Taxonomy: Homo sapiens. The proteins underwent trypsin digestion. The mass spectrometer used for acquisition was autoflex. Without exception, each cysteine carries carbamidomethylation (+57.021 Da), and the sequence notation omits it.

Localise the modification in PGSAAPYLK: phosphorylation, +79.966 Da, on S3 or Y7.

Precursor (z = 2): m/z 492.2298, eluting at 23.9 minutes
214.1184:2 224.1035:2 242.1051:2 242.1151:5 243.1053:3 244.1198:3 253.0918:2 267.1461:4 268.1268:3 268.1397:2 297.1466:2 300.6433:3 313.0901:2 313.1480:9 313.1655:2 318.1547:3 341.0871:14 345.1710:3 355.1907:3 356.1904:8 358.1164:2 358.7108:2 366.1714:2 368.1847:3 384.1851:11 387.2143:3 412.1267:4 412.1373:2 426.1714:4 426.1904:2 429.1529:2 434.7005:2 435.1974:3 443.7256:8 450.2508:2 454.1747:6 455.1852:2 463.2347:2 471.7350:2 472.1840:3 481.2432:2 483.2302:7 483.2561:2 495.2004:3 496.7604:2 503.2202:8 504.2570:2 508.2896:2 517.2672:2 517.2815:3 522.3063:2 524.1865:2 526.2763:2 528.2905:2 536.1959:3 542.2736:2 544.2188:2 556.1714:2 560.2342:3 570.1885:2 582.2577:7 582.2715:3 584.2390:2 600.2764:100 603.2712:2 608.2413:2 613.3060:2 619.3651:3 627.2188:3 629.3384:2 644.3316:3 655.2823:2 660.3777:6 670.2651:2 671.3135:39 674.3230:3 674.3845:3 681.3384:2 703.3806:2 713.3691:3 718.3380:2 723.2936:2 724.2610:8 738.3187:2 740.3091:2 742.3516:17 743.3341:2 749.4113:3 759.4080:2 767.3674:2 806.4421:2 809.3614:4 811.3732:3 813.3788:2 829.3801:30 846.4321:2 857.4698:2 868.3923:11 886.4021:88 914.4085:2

ion(s): y4 at 600.2764, y5 at 671.3135 and y6 at 742.3516 | fits: Y7 | does not fit: S3. Y7 bears the modification, and the peptide is PGSAAPY(ph)LK.

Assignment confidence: very high, 99%
Interpreted peaks: 214.1184 a3, 224.1035 b3-H2O, 242.1151 b3, 300.6433 y4 2+, 313.1480 b4, 341.0871 PY(ph) internal, 356.1904 a5, 366.1714 b5-H2O, 384.1851 b5, 412.1267 APY(ph) internal, 434.7005 y8-H2O 2+, 435.1974 y8-NH3 2+, 454.1747 PY(ph)L internal, 463.2347 b6-H2O, 481.2432 b6, 483.2302 p-H2O 2+, 503.2202 y3, 600.2764 y4, 671.3135 y5, 724.2610 b7, 742.3516 y6, 811.3732 y7-H2O, 829.3801 y7, 868.3923 y8-H2O, 886.4021 y8